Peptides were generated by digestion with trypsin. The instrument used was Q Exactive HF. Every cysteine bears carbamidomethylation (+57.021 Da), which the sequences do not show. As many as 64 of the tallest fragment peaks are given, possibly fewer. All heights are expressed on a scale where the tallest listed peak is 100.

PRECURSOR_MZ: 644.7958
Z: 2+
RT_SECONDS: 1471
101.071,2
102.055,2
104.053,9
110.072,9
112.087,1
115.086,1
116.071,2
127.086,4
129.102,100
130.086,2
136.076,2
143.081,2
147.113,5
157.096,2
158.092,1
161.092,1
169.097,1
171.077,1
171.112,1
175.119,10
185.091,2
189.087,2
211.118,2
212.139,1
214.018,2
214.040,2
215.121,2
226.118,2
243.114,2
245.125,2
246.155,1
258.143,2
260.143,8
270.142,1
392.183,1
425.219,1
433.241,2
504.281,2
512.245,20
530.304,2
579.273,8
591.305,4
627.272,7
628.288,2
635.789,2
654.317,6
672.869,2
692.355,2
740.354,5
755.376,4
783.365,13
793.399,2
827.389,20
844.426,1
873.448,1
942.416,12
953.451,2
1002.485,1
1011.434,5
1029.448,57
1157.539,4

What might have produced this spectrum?
1. MKSDSLDSYSR (99%)

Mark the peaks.
175.119 [y1], 512.245 [y4], 627.272 [y5], 740.354 [y6], 827.389 [y7], 942.416 [y8], 1029.448 [y9], 1157.539 [y10], 579.273 [y10++], 260.143 [b2], 158.092 [y1-NH3], 245.125 [y2-NH3], 1011.434 [y9-H2O], 243.114 [b2-NH3], 635.789 [prec-H2O++], 104.053 [immonium M], 112.087 [immonium R-NH3], 136.076 [immonium Y]
Apparently also in the isolation window: ARPEAEEIGSTTTSASAQK (3+), giving 147.113 [y1], 433.241 [y4], 504.281 [y5], 591.305 [y6], 654.317 [b6], 692.355 [y7], 783.365 [b7], 793.399 [y8]